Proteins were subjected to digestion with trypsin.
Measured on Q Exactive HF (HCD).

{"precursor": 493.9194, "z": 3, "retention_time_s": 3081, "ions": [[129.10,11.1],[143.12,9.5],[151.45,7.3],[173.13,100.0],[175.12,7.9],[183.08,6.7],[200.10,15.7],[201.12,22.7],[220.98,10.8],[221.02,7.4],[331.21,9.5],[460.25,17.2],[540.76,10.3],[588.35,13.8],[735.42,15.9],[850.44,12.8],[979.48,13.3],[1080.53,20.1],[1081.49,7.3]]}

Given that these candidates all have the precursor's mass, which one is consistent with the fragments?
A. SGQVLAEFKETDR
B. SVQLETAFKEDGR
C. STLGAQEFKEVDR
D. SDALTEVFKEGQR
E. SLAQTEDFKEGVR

Option E. Matched b and y ions by option: 1 for A, 1 for B, 1 for C, 1 for D and 10 for E.

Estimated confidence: firm, 99%
Annotated peaks:
| m/z | ion |
|---|---|
| 173.13 | a2 |
| 175.12 | y1 |
| 200.10 | int. AQ |
| 201.12 | b2 |
| 331.21 | y3 |
| 460.25 | y4 |
| 540.76 | y9^2 |
| 588.35 | y5 |
| 735.42 | y6 |
| 850.44 | y7 |
| 979.48 | y8 |
| 1080.53 | y9 |